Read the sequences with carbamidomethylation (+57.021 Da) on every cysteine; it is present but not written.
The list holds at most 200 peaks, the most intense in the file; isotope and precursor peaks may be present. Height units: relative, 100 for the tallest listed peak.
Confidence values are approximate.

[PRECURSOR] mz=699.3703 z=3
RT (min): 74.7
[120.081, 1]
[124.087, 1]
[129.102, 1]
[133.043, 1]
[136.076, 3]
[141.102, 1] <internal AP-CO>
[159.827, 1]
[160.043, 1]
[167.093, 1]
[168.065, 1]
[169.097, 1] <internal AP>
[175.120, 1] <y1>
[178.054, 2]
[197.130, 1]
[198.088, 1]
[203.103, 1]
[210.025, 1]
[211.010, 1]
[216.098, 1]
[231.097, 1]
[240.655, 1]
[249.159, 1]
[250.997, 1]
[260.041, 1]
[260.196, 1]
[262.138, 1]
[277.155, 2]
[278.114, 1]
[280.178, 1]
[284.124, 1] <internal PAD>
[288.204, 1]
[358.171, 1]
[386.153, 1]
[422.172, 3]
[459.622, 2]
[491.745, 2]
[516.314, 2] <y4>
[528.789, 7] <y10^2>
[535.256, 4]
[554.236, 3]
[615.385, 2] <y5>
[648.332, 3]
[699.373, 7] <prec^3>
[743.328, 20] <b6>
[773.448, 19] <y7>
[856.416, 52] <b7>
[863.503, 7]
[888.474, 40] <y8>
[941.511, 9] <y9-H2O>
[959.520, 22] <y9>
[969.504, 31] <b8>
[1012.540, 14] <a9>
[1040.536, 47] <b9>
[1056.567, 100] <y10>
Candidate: AREQEELLAPADGTVELVR (very high, 99%)
Theoretical neutral mass: 2095.0909 Da
Intensity explained: 88%
Bond coverage: 10 of 18
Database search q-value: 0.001
From protein: Thymidine phosphorylase (TYMP, P19971)
Species: Homo sapiens
Measured neutral mass: 2095.089 Da

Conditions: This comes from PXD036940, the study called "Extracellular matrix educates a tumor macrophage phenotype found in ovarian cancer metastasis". Sampled organism(s): Homo sapiens. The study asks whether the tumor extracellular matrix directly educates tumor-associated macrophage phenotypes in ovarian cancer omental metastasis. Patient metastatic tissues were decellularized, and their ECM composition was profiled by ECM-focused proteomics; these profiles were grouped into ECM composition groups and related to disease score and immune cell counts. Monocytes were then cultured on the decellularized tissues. Decellularized tissue sections; ECM enriched, solubilized in 8 M urea, reduced, alkylated, Lys-C and trypsin digested; label-free nanoUPLC-MS/MS (Orbitrap), Mascot search. The sample: clinical group: ovarian cancer metastasis; extract: ECM enrichment, urea solubilization, trypsin digest. Protein digestion was performed with trypsin. Mass spectrometer used: Q Exactive.